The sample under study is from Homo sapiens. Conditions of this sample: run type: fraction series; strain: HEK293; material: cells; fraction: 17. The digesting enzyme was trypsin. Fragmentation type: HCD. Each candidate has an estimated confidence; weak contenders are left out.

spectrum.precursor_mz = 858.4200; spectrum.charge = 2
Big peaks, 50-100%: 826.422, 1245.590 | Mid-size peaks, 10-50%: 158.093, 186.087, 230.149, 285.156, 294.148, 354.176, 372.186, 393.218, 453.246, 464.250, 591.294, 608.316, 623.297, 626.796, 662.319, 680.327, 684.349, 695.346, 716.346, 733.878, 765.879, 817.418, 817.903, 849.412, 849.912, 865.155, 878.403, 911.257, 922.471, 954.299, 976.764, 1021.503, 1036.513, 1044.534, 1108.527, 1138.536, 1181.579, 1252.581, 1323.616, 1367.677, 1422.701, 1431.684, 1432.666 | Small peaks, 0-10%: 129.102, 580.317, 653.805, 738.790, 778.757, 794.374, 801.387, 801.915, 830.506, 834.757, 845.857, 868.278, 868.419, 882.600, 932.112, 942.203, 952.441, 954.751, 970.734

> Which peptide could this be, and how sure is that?
* NAVSVHSNLNSEAVM[+15.9949]K [99%]

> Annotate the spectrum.
y(1)-H2O = 129.10; a(2) = 158.09; b(2) = 186.09; y(2)-CH4SO = 230.15; b(3) = 285.16; y(2) = 294.15; b(4)-H2O = 354.18; b(4) = 372.19; y(3) = 393.22; b(5)-H2O = 453.25; y(4) = 464.25; a(6) = 580.32; b(6)-NH3 = 591.29; b(6) = 608.32; y(11)(2+) = 623.30; b(12)(2+) = 626.80; b(13)-NH3(2+) = 653.81; b(13)(2+) = 662.32; y(6) = 680.33; y(13)-CH4SO(2+) = 684.35; b(7) = 695.35; y(13)(2+) = 716.35; y(14)-CH4SO(2+) = 733.88; y(14)(2+) = 765.88; y(7) = 794.37; y(15)(2+) = 801.39; parent-CH4SO(2+) = 826.42; parent-H2O(2+) = 849.41; parent-NH3(2+) = 849.91; b(9) = 922.47; y(9) = 1021.50; b(10) = 1036.51; y(10)-CH4SO = 1044.53; y(10) = 1108.53; y(11) = 1245.59; b(12) = 1252.58; b(13) = 1323.62; b(14) = 1422.70; y(13) = 1431.68

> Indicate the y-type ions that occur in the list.
y2, y3, y4, y6, y7, y9, y10, y11, y13, y14 and y15.